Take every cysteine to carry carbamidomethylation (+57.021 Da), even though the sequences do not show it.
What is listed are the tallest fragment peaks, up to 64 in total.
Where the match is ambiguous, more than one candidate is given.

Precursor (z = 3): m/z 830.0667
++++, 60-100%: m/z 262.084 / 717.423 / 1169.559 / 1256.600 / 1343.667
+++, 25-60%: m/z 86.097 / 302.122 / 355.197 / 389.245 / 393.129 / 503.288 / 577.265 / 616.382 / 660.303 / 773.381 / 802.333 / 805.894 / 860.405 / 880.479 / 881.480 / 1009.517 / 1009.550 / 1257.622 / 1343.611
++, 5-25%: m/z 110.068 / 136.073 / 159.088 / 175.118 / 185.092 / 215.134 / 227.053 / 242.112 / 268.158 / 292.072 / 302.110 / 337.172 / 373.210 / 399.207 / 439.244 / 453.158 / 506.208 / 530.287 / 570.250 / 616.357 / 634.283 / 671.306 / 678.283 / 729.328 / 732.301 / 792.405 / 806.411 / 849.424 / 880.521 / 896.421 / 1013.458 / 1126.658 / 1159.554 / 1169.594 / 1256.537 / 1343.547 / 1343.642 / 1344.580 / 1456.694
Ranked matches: {"TCMIATISPGISSCEYTLNTLR": "99%"}
PTMs: only the fixed ones
Formula: C104H174N28O36S3
Calculated mass: 2487.1808 Da
Residues the ladder does not order: T1-C2, A5-T6, P9-G10, T20-L21
Peak assignments:
175.118  y1 +R
389.245  y3 +TL
503.288  y4 +N
616.382  y5 +L
717.423  y6 +T
880.479  y7 +Y
1009.517  y8 +E
1169.559  y9 +C
1256.600  y10 +S
1343.611  y11 +S
1456.694  y12 +I
805.894  y14++ +PG
849.424  y15++ +S
262.084  b2 +TC
393.129  b3 +M
506.208  b4 +I
678.283  b6 +AT
773.381  b7-H2O
860.405  b8-H2O
185.092  int SP
242.112  int SPG
355.197  int ISPG
86.097  imm L/I
136.073  imm Y

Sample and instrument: The biological source of the sample is Homo sapiens. Sample details: strain: 414C2 induced pluripotent stem cell line; material: cells. For digestion, trypsin was used. Data acquired on TripleTOF 5600.